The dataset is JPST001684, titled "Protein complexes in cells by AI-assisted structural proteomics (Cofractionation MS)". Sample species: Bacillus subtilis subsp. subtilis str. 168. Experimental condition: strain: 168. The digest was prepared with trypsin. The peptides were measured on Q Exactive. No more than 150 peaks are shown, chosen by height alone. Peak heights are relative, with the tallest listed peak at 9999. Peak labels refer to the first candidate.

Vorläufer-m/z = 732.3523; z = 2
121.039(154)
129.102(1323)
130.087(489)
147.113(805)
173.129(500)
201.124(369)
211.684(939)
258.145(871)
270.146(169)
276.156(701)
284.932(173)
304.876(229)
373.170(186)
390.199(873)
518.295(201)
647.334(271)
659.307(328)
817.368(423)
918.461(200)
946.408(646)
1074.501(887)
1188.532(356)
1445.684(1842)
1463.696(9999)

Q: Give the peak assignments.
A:
m/z 147.113: y1 +K
m/z 276.156: y2 +E
m/z 390.199: y3 +N
m/z 518.295: y4 +K
m/z 647.334: y5 +E
m/z 918.461: y7 +RD
m/z 201.124: b2 +LS
m/z 817.368: b7
m/z 946.408: b8 +E
m/z 1074.501: b9 +K
m/z 1188.532: b10 +N
m/z 659.307: b11++ +E
m/z 129.102: y1-H2O
m/z 130.087: y1-NH3
m/z 258.145: y2-H2O
m/z 373.170: y3-NH3
m/z 270.146: b3-H2O
m/z 173.129: a2
m/z 1463.696: prec

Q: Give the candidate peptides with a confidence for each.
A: LSSEERDEKNEK
Probability correct: 0.99
Could also be: none in contention

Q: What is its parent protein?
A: Putative cysteine desulfurase IscS 1 (iscS1, O34599), residues 252 to 263.